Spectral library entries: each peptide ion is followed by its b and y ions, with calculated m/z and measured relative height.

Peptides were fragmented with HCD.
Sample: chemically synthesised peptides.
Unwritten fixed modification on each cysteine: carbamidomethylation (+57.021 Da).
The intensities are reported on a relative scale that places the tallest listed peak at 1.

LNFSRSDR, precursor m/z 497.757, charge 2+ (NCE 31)
175.119|1.00 "y1"
228.134|0.38 "b2"
267.143|0.02 "y4²⁺"
290.146|0.03 "y2"
310.659|0.04 "y5²⁺"
375.203|0.05 "b3"
377.178|0.14 "y3"
384.193|0.14 "y6²⁺"
441.215|0.22 "y7²⁺"
462.235|0.01 "b4"
618.336|0.05 "b5"
620.311|0.02 "y5"
705.368|0.02 "b6"
767.379|0.03 "y6"
820.395|0.71 "b7"
881.422|0.01 "y7"

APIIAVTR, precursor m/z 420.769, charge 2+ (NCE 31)
169.097|0.29 "b2"
175.119|0.07 "y1"
276.167|0.03 "y2"
282.181|0.13 "b3"
375.235|0.09 "y3"
385.250|0.26 "y7²⁺"
395.265|0.04 "b4"
446.272|0.55 "y4"
559.356|1.00 "y5"
672.440|0.54 "y6"
769.493|0.07 "y7"

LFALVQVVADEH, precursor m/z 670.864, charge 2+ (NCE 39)
156.077|0.35 "y1"
261.160|0.56 "b2"
285.119|0.19 "y2"
332.197|1.00 "b3"
400.146|0.13 "y3"
445.281|0.03 "b4"
471.183|0.24 "y4"
570.252|0.19 "y5"
614.322|0.04 "y11²⁺"
669.320|0.10 "y6"
797.379|0.04 "y7"
896.447|0.03 "y8"
1009.531|0.07 "y9"

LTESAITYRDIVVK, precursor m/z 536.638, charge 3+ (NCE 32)
147.113|0.44 "y1"
173.128|0.01 "y3²⁺"
215.139|0.31 "b2"
246.181|0.42 "y2"
345.250|0.08 "y3"
458.334|0.12 "y4"
497.290|0.10 "y8²⁺"
502.251|0.04 "b5"
553.832|0.10 "y9²⁺"
573.361|0.01 "y5"
575.791|0.03 "b10²⁺"
589.351|0.15 "y10²⁺"
632.867|0.60 "y11²⁺"
697.388|1.00 "y12²⁺"
729.462|0.02 "y6"
747.912|0.89 "y13²⁺"
892.525|0.07 "y7"
993.573|0.23 "y8"
1106.657|0.10 "y9"
1150.574|0.09 "b10"
1177.694|0.04 "y10"
1264.726|0.07 "y11"

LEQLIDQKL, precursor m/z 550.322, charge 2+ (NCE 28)
132.102|0.08 "y1"
243.134|1.00 "b2"
260.197|0.34 "y2"
308.687|0.04 "y5²⁺"
371.193|0.84 "b3"
388.255|0.38 "y3"
429.258|0.23 "y7²⁺"
484.277|0.50 "b4"
484.774|0.02 "b8²⁺"
493.779|0.06 "y8²⁺"
503.282|0.89 "y4"
597.361|0.15 "b5"
616.366|0.82 "y5"
712.388|0.08 "b6"
729.451|0.77 "y6"
857.509|0.93 "y7"
968.541|0.12 "b8"
986.552|0.40 "y8"

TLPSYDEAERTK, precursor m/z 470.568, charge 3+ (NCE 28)
147.113|0.01 "y1"
215.139|0.13 "b2"
302.674|0.01 "y5²⁺"
367.196|0.01 "y6²⁺"
404.262|0.03 "y3"
424.709|0.01 "y7²⁺"
506.241|0.08 "y8²⁺"
533.304|0.03 "y4"
549.757|0.18 "y9²⁺"
598.283|1.00 "y10²⁺"
604.341|0.05 "y5"
733.384|0.06 "y6"
848.411|0.07 "y7"
1011.474|0.07 "y8"
1098.506|0.09 "y9"

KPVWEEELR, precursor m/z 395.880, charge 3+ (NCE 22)
175.119|0.29 "y1"
209.126|0.06 "y3²⁺"
226.155|0.31 "b2"
256.155|0.16 "b4²⁺"
273.648|0.03 "y4²⁺"
288.203|0.55 "y2"
320.676|0.07 "b5²⁺"
325.223|0.48 "b3"
385.198|0.04 "b6²⁺"
417.246|0.85 "y3"
431.209|0.06 "y6²⁺"
480.743|0.01 "y7²⁺"
511.303|0.68 "b4"
529.269|0.08 "y8²⁺"
546.288|1.00 "y4"
640.345|0.46 "b5"
675.331|0.21 "y5"
769.388|0.11 "b6"
861.410|0.02 "y6"
898.430|0.01 "b7"

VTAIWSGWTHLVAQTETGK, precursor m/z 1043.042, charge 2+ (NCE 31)
147.113|0.19 "y1"
201.123|0.17 "b2"
204.134|0.42 "y2"
272.160|0.58 "b3"
305.182|0.68 "y3"
385.245|0.49 "b4"
434.225|0.23 "y4"
535.272|0.40 "y5"
571.324|0.23 "b5"
658.356|0.13 "b6"
663.331|0.28 "y6"
714.367|0.13 "y13²⁺"
734.368|1.00 "y7"
757.884|0.23 "y14²⁺"
833.436|0.58 "y8"
850.923|0.51 "y15²⁺"
907.465|0.23 "y16²⁺"
942.984|0.19 "y17²⁺"
946.520|0.40 "y9"
993.508|0.11 "y18²⁺"
1002.504|0.09 "b9"
1083.579|0.60 "y10"
1139.563|0.21 "b10"
1184.627|0.55 "y11"
1252.647|0.36 "b11"
1351.716|0.36 "b12"
1370.706|0.23 "y12"
1422.753|0.13 "b13"
1427.728|0.57 "y13"
1514.760|0.91 "y14"
1550.811|0.08 "b14"
1700.839|0.60 "y15"

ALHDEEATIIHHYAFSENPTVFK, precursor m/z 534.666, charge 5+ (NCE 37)
147.113|0.50 "y1"
185.128|0.04 "b2"
197.128|0.03 "y3²⁺"
219.111|0.03 "b4²⁺"
283.632|0.02 "b5²⁺"
294.181|1.00 "y2"
296.179|0.59 "y5²⁺"
322.187|0.45 "b3"
348.153|0.06 "b6²⁺"
383.672|0.02 "b7²⁺"
393.250|0.43 "y3"
434.196|0.04 "b8²⁺"
437.214|0.34 "b4"
494.297|0.42 "y4"
510.916|0.05 "b13³⁺"
526.256|0.02 "y13³⁺"
534.595|0.04 "b14³⁺"
566.257|0.44 "b5"
591.350|0.70 "y5"
615.809|0.15 "b11²⁺"
635.328|0.02 "y16³⁺"
684.339|0.31 "b12²⁺"
695.299|0.61 "b6"
705.393|0.07 "y6"
720.351|0.01 "y12²⁺"
765.870|0.15 "b13²⁺"
766.337|0.36 "b7"
801.389|0.20 "b14²⁺"
834.436|0.02 "y7"
867.384|0.18 "b8"
874.923|0.04 "b15²⁺"
921.468|0.04 "y8"
980.468|0.09 "b9"
1052.529|0.02 "y18²⁺"
1093.552|0.11 "b10"
1230.611|0.10 "b11"